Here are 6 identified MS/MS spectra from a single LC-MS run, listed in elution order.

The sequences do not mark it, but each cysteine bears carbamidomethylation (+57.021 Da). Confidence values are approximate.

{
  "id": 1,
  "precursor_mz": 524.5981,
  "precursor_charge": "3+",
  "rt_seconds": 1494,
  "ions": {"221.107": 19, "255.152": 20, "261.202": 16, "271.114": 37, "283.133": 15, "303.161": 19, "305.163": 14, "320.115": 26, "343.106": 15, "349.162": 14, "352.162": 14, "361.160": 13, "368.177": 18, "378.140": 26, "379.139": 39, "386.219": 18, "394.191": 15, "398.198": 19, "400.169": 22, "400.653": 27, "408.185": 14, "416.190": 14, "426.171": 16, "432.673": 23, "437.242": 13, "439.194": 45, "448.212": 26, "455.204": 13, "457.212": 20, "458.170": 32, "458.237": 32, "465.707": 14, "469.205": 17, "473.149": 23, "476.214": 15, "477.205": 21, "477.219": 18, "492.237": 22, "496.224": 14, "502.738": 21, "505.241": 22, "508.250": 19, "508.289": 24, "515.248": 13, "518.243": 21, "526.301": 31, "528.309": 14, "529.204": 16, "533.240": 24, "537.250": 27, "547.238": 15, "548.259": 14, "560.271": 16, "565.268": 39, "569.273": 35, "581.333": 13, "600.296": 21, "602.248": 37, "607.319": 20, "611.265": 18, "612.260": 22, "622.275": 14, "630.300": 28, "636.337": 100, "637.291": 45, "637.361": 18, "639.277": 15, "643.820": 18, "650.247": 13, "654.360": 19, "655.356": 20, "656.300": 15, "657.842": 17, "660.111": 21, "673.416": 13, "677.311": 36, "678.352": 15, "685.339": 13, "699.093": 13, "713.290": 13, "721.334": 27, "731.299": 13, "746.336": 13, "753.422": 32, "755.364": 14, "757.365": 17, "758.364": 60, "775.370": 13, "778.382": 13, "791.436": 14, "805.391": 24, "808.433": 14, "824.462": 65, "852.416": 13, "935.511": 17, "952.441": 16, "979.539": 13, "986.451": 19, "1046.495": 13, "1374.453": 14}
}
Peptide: YPGSAGSQAVQEHIK
Est. probability: 0.90
Fragment ions: b5+ at 476.214 | a6+ at 505.241 | y4-H2O+ at 508.289 | y4+ at 526.301 | b6+ at 533.240 | b7-H2O+ at 602.248 | y5-H2O+ at 636.337 | y5+ at 654.360 | b8-NH3+ at 731.299 | y6+ at 753.422 | y7+ at 824.462 | y8-NH3+ at 935.511 | b11+ at 1046.495

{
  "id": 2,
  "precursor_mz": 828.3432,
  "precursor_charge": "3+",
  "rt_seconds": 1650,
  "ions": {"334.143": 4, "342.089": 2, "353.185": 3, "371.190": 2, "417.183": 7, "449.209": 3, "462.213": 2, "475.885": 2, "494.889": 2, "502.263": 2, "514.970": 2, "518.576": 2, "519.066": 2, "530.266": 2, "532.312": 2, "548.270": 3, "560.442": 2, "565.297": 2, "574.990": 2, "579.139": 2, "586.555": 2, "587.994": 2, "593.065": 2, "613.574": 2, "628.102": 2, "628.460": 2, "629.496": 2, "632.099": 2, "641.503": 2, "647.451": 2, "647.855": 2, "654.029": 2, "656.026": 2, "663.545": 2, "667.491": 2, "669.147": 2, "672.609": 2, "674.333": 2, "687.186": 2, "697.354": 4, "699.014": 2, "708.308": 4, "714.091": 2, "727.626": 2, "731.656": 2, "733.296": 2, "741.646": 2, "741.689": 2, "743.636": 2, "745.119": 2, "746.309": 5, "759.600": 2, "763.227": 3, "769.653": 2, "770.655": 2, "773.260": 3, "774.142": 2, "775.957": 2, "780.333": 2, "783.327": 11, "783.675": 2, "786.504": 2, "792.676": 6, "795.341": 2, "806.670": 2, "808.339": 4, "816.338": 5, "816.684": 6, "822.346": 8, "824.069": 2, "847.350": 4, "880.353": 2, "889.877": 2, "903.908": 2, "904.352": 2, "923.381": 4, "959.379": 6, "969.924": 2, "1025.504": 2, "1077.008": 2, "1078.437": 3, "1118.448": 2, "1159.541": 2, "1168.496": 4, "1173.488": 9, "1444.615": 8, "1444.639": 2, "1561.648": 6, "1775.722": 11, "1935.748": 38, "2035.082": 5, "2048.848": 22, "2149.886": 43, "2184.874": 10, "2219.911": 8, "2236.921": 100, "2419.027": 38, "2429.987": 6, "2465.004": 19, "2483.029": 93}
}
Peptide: M[Oxidation]VSTLCSEDVCQCAERPCHK
Est. probability: 0.99
Fragment ions: b3+ at 334.143 | b4-CH4SO+ at 371.190 | b4-H2O+ at 417.183 | b5-H2O+ at 530.266 | b5+ at 548.270 | y5+ at 697.354 | b6+ at 708.308 | y18+++ at 746.309 | y12++ at 780.333 | b7+ at 795.341 | precursor-H2O+++ at 822.346 | y15-H2O++ at 959.379 | y19++ at 1168.496 | y11+ at 1444.615 | y14+ at 1775.722 | y15+ at 1935.748 | y16+ at 2048.848 | y17+ at 2149.886 | y18-NH3+ at 2219.911 | y18+ at 2236.921 | precursor+ at 2483.029

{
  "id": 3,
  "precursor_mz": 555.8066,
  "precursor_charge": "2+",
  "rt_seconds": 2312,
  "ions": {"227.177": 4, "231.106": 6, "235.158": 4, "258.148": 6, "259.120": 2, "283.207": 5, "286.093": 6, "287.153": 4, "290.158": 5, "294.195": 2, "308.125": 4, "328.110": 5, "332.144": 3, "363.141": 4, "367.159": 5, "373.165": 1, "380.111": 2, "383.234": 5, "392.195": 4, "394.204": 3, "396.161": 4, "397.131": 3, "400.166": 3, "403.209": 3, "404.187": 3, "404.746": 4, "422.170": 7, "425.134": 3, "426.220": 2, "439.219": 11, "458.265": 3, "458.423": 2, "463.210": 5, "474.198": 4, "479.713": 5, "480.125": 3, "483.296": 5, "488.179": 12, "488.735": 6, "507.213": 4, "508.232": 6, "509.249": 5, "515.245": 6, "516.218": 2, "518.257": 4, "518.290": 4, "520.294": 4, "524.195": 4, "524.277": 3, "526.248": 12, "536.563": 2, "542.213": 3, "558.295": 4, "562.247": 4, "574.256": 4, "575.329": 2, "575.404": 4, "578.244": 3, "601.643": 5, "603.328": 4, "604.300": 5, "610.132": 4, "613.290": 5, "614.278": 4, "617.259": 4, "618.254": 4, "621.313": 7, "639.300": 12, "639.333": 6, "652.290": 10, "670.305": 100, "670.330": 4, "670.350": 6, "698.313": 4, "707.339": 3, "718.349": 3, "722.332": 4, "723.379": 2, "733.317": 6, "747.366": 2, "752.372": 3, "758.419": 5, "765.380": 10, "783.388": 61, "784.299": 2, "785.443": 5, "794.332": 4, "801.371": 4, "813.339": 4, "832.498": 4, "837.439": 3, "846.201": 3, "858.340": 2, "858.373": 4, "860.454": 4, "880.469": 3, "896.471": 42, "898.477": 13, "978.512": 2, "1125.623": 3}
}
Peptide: TILIGSSYEK
Est. probability: 0.99
Fragment ions: int(IL) at 227.177 | y2-H2O+ at 258.148 | y7++ at 392.195 | y3+ at 439.219 | y4+ at 526.248 | y5+ at 613.290 | y6-H2O+ at 652.290 | y6+ at 670.305 | y7-H2O+ at 765.380 | y7+ at 783.388 | y8+ at 896.471

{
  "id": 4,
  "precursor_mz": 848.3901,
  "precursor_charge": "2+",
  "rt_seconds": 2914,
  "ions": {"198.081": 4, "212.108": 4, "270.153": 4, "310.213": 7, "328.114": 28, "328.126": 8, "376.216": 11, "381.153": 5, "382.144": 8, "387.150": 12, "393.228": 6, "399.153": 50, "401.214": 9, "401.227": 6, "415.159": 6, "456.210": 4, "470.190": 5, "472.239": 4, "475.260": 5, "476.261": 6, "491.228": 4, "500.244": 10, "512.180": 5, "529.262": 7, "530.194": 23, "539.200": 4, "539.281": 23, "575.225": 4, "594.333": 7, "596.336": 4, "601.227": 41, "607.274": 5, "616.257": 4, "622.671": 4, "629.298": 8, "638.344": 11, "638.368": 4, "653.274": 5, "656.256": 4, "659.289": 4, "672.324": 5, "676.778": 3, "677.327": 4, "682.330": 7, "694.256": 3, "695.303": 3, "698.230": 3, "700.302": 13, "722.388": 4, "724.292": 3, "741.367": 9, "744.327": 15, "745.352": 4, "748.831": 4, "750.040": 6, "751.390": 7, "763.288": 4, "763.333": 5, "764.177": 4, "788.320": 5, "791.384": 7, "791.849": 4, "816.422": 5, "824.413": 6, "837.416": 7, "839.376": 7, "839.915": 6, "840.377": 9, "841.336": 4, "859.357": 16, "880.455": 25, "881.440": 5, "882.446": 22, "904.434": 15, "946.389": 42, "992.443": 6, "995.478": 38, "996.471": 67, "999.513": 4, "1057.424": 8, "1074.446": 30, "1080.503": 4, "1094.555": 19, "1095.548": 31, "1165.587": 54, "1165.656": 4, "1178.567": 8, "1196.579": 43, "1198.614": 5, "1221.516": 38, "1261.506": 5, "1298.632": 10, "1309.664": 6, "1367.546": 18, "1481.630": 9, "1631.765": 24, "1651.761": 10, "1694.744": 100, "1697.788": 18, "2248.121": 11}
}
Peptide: LTLM[Oxidation]FQSDDNNPER
Est. probability: 0.99
Fragment ions: b3-H2O+ at 310.213 | y3+ at 401.214 | b4+ at 475.260 | y5+ at 629.298 | y6+ at 744.327 | y13++ at 791.849 | b7+ at 837.416 | precursor-H2O++ at 839.376 | y7-H2O+ at 841.336 | y7+ at 859.357 | y8+ at 946.389 | y9-NH3+ at 1057.424 | y9+ at 1074.446 | y10+ at 1221.516 | y12+ at 1481.630
Probable co-eluting peptide: EADAITVDGGEVYTAGK, charge 2, m/z 848.40; its peaks: y4+ at 376.216 | b4+ at 387.150 | y5+ at 539.281 | y8+ at 824.413 | y9+ at 881.440 | y10+ at 996.471 | y12+ at 1196.579 | y13+ at 1309.664

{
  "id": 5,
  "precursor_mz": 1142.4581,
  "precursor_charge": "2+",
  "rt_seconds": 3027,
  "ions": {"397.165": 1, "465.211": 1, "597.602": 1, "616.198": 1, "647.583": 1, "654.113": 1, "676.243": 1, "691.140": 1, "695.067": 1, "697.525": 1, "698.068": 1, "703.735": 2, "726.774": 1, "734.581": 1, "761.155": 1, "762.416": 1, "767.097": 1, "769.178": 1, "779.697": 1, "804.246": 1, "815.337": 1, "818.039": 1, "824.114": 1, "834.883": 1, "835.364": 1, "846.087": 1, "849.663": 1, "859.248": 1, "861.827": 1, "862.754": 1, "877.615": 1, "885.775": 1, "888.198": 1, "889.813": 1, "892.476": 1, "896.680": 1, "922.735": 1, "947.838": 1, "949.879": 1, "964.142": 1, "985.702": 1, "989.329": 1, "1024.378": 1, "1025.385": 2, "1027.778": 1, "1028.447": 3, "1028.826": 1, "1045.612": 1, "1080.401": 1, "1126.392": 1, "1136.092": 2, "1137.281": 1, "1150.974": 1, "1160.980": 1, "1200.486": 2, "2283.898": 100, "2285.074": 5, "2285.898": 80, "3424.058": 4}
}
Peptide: VHCQWGPYGDWSACDGCTK
Est. probability: 0.90
Fragment ions: b3+ at 397.165 | y4+ at 465.211 | y17++ at 1024.378 | b8+ at 1028.447 | b10+ at 1200.486 | precursor+ at 2283.898

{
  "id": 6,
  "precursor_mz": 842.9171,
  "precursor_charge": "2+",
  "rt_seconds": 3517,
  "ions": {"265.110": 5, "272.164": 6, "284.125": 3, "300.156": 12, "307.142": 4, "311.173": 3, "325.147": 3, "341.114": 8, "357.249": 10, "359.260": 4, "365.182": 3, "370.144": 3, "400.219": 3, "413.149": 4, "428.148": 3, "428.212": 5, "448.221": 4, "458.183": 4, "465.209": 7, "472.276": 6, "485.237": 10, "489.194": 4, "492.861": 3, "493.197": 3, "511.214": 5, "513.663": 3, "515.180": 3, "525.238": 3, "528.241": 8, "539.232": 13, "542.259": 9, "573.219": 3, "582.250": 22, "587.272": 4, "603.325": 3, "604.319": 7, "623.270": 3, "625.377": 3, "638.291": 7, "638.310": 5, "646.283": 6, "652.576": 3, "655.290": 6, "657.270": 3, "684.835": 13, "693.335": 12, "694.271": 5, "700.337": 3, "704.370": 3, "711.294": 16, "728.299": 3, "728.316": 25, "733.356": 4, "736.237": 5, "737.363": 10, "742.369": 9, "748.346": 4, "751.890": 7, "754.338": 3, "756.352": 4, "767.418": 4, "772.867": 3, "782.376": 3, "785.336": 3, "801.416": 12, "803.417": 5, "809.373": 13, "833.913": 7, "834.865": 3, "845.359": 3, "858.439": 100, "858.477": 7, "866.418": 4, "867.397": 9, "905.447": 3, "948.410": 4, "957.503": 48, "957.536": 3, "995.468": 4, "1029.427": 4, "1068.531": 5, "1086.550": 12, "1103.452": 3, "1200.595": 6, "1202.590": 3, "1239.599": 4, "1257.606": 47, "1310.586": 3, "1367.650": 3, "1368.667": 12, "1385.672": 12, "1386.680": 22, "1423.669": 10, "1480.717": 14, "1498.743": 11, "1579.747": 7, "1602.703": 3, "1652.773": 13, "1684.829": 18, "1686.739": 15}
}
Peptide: DALQGNEVGPTMDPIK
Est. probability: 0.99
Fragment ions: a3+ at 272.164 | b3+ at 300.156 | y3+ at 357.249 | a4+ at 400.219 | b4+ at 428.212 | y4+ at 472.276 | b5+ at 485.237 | b6-NH3+ at 582.250 | y5+ at 603.325 | y13-NH3++ at 684.835 | y13++ at 693.335 | y6+ at 704.370 | b7-NH3+ at 711.294 | b7+ at 728.316 | y7+ at 801.416 | b8-H2O+ at 809.373 | precursor-H2O++ at 833.913 | y8+ at 858.439 | b9-NH3+ at 867.397 | y9+ at 957.503 | y10-H2O+ at 1068.531 | y10+ at 1086.550 | y11+ at 1200.595 | y12-H2O+ at 1239.599 | y12+ at 1257.606 | b13-H2O+ at 1310.586 | y13-H2O+ at 1367.650 | y13-NH3+ at 1368.667 | y13+ at 1385.672 | y14+ at 1498.743 | precursor+ at 1684.829

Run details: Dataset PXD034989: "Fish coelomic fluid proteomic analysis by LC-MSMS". The protein sample was treated with trypsin for digestion. Data were collected on timsTOF Pro.